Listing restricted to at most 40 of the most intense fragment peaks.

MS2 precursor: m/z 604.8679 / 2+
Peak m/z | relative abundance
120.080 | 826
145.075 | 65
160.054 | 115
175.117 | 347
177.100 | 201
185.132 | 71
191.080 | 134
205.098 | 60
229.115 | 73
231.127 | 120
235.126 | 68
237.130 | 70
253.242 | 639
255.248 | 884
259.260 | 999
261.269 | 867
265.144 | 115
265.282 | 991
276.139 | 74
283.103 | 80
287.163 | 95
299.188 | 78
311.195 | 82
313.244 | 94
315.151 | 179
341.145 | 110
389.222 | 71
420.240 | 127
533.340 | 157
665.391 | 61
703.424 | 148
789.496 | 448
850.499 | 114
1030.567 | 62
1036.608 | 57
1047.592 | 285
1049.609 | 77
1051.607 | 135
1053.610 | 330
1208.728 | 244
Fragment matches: 175.117 y1 +R | 789.496 y7 | 420.240 b1 +(tmtpro)-D | 703.424 b4 +LLG | 850.499 b5 +F | 1208.728 precursor | 120.080 F immonium
Peptide: (tmtpro)-DLLGFALR
Confidence: moderate, 80%
Alternatives: (tmtpro)-DGIIFALR (very low, 15%)
Precursor neutral mass: 1207.721 Da

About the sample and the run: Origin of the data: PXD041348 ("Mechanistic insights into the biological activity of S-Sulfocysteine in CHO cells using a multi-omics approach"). The sample was sourced from Cricetulus griseus. The sample: run type: fraction series; strain: CHO-K1 GS; material: cells; extract: tryptic peptides, high pH reversed-phase fraction; fraction: fraction 4. Enzymatic digestion was performed using trypsin. The data come from timsTOF Pro.